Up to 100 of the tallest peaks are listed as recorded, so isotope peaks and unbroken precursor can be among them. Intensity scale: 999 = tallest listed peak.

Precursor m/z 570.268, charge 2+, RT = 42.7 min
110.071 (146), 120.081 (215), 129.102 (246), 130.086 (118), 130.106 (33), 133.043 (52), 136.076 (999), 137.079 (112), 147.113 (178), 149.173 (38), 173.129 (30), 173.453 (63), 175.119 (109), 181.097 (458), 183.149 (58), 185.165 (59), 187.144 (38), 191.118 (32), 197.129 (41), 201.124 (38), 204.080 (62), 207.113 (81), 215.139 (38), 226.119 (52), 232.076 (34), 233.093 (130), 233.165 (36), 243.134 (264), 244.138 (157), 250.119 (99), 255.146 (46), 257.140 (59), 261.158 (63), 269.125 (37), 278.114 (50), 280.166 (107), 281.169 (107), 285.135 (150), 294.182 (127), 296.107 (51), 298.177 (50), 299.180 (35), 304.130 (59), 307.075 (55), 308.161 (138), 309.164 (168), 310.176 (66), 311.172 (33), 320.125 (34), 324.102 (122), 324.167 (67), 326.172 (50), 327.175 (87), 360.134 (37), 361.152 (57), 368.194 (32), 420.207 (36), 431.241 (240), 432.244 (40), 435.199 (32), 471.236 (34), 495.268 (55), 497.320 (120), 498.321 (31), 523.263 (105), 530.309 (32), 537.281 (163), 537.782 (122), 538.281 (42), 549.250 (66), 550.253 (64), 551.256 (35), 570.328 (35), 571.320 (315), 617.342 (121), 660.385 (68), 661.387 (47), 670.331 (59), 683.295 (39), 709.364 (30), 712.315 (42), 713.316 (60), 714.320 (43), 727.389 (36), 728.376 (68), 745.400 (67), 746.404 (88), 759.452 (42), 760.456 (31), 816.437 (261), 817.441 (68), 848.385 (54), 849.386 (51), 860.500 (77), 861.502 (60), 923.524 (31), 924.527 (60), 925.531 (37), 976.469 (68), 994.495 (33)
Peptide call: YC(cam)AQSVHFK
Reliability: near certain
Chemical formula: C51H74N14O14S
Theoretical neutral mass: 1138.5230 Da
Matched intensity: 39%
Source protein: Biotin synthase (bioB, Q8REU0)
Position in protein: 107-115
Observed mass: 1138.521 Da
Residues whose order the peaks leave open: none
Explained peaks: {"147.11": "y1", "294.18": "y2", "431.24": "y3", "530.31": "y4", "617.34": "y5", "745.40": "y6", "816.44": "y7", "976.47": "y8", "324.10": "b2", "129.10": "y1-H2O", "130.09": "y1-NH3", "727.39": "y6-H2O", "728.38": "y6-NH3", "296.11": "a2", "324.17": "int. SVH", "360.13": "int. C(cam)AQ", "471.24": "int. SVHF", "110.07": "imm. H", "120.08": "imm. F", "133.04": "imm. C(cam)", "136.08": "imm. Y", "130.11": "y1-H2O M+1", "137.08": "imm. Y M+1", "432.24": "y3 M+1", "817.44": "y7 M+1"}

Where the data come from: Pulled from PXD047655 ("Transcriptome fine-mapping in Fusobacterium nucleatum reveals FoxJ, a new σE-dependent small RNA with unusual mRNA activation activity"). This one is from Fusobacterium nucleatum subsp. nucleatum ATCC 23726. Recorded for this sample: strain: ATCC 23726; material: cells; genome: NZ_CP028109.1. Peptides were generated by digestion with trypsin. Setup: Orbitrap Fusion, HCD.